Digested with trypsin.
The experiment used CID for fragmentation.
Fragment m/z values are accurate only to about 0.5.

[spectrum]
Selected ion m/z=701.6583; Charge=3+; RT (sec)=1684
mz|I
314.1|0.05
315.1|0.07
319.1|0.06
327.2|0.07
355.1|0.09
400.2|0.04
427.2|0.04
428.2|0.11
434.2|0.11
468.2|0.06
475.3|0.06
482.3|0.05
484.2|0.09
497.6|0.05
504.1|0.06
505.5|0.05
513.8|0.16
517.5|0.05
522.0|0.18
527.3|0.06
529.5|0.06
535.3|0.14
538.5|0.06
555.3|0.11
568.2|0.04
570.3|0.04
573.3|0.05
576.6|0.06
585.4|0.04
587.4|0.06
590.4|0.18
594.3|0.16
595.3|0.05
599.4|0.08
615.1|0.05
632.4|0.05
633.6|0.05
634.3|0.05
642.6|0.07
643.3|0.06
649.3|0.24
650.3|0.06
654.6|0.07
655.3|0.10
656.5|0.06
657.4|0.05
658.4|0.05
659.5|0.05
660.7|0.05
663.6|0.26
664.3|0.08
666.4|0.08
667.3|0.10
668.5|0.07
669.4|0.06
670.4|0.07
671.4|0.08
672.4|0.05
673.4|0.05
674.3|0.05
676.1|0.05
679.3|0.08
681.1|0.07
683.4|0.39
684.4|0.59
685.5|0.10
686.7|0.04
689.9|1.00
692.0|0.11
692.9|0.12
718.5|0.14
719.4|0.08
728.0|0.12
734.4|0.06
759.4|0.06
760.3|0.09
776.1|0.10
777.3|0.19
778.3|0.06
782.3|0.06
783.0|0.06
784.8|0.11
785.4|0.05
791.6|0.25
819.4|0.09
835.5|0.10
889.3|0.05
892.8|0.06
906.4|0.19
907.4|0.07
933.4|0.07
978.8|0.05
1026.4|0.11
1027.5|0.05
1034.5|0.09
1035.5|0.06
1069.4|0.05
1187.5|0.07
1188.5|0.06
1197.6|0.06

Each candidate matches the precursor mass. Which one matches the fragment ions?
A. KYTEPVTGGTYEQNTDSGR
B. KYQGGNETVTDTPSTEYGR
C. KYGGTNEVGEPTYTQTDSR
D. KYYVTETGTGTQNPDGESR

Answer: A

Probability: 99%
Ions assigned:
| m/z | ion |
|---|---|
| 684.4 | y13-H2O 2+ |
| 791.6 | y15 2+ |
| 649.3 | y6 |
| 906.4 | y8 |
| 777.3 | y7 |
| 590.4 | b11-H2O 2+ |
| 718.5 | b6 |
| 535.3 | y5 |
| 728.0 | b13 2+ |
| 784.8 | b14 2+ |
| 434.2 | y4 |
| 776.1 | b14-H2O 2+ |
| 835.5 | b15 2+ |
| 1034.5 | b10 |
| 760.3 | y7-NH3 |
| 819.4 | b7 |
| 664.3 | b12 2+ |
| 719.4 | b6 isotope |
| 933.4 | b9 |
| 907.4 | y8 isotope |
| 1197.6 | b11 |
| 778.3 | y7 isotope |
| 759.4 | y7-H2O |
| 1035.5 | b10 isotope |
| 319.1 | y3 |
| 650.3 | y6 isotope |
| 1069.4 | y9 |